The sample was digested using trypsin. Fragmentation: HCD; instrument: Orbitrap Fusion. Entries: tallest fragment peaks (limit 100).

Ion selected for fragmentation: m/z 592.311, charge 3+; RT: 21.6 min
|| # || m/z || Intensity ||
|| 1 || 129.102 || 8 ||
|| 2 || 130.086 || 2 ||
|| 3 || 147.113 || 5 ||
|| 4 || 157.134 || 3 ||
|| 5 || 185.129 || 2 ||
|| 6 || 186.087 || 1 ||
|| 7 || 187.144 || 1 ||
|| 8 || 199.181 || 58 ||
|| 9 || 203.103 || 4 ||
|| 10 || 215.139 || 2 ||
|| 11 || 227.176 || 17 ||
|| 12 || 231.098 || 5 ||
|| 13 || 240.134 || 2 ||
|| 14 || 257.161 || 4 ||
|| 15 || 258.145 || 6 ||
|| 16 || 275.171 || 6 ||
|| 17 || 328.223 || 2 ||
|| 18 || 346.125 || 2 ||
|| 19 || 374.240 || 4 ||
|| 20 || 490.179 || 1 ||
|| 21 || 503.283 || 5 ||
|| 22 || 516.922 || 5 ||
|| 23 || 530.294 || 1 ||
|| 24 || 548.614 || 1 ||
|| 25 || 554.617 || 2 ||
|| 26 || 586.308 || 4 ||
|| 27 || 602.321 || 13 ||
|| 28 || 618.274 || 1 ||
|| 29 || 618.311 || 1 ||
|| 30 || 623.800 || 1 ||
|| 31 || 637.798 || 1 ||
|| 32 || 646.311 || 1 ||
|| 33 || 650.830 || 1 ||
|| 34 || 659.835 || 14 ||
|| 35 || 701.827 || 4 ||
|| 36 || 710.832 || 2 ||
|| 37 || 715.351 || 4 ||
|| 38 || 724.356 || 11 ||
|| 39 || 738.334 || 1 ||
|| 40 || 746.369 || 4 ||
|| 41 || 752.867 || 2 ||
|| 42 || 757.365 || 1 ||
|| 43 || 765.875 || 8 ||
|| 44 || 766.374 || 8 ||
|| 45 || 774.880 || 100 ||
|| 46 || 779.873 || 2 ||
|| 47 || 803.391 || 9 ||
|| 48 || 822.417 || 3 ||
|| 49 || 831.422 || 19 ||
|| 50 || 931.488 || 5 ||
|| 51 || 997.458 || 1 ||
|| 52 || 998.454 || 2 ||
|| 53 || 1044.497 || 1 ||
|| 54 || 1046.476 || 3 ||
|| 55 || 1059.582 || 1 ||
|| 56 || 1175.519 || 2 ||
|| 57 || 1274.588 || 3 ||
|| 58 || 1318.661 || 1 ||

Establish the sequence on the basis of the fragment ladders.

Taking the precursor at m/z 592.311 with its charge of 3+, we get a neutral mass of 1773.911 Da.

From the C-terminus, the y series, with water plus one proton (19.018) as its origin:
y1 147.113: +128.095 = K
y2 275.171: +128.058 = Q
y3 374.240: +99.069 = V
y4 503.283: +129.043 = E
y5 618.311: +115.028 = D
y6 746.369: +128.058 = Q
y7 803.391: +57.022 = G
y8 931.488: +128.097 = K
y9 1059.582: +128.094 = K
y(n) 1318.661: +259.079 = a gap, not read here
The whole peptide (MH+) lies 456.26 above the last y ion, matching a gap, not read here

b series, read from the N-terminus, starting from a proton (1.007):
b2 227.176: +226.169 = possibly L/I + L/I
b3 328.223: +101.047 = T

The complement of y 1318.661 lies 129.04 from b 328.223: E

Together the steps give {226.169}TE{259.079}KKGQDEVQK, with each open stretch written as its mass.

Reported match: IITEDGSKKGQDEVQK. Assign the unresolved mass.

226.169 Da is II, whose residues add up to 226.168.
259.079 Da is DGS, whose residues add up to 259.080.
Calculated mass 1773.911 Da; observed 1773.911 Da.

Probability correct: 99%
Peak identities:
- y1-H2O, 129.102
- y1-NH3, 130.086
- y1, 147.113
- int(GQ), 186.087
- int(IT-CO), 187.144
- a2, 199.181
- int(TE-CO), 203.103
- int(IT), 215.139
- b2, 227.176
- int(TE), 231.098
- y2-H2O, 257.161
- y2-NH3, 258.145
- y2, 275.171
- b3, 328.223
- int(TED), 346.125
- y3, 374.240
- y4, 503.283
- y14+++, 516.922
- y9++, 530.294
- y15+++, 554.617
- p-H2O+++, 586.308
- y11++, 602.321
- y5, 618.311
- y12-H2O++, 650.830
- y12++, 659.835
- y13-H2O++, 715.351
- y13++, 724.356
- y6, 746.369
- y14-H2O++, 765.875
- y14-NH3++, 766.374
- y14++, 774.880
- y7, 803.391
- y15-H2O++, 822.417
- y15++, 831.422
- y8, 931.488
- y9, 1059.582
- y12, 1318.661